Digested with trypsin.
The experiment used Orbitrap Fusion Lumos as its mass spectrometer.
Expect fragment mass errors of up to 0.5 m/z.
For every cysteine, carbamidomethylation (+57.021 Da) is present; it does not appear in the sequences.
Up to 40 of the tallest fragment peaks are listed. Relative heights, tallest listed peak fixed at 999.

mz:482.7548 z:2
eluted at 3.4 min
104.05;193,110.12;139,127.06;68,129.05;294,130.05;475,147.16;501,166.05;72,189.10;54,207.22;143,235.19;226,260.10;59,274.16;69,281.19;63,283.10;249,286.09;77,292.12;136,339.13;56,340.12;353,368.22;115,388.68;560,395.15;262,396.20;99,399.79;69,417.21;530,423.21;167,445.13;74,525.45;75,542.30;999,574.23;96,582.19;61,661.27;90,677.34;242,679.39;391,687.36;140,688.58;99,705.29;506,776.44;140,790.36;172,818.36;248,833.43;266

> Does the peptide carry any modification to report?
Modifications to report: none.

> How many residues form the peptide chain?
A total of 9 residues.

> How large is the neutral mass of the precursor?
That works out to 963.495 Da: (m/z − 1.00728) × 2.

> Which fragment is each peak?
m/z 147.16: y1
m/z 260.10: y2
m/z 445.13: y4
m/z 542.30: y5
m/z 679.39: y6
m/z 340.12: y6++
m/z 776.44: y7
m/z 388.68: y7++
m/z 833.43: y8
m/z 417.21: y8++
m/z 189.10: b2
m/z 286.09: b3
m/z 423.21: b4
m/z 705.29: b7
m/z 818.36: b8
m/z 129.05: y1-H2O
m/z 130.05: y1-NH3
m/z 687.36: b7-H2O
m/z 395.15: a4
m/z 677.34: a7
m/z 790.36: a8
m/z 110.12: H immonium

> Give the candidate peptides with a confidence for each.
MGPHPNAIK (very strong, 99%)

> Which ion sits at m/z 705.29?
What appears at m/z 705.29 is b7, namely the first 7 residues (MGPHPNA), charge 1+.

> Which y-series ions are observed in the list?
y1, y2, y4, y5, y6, y7 and y8.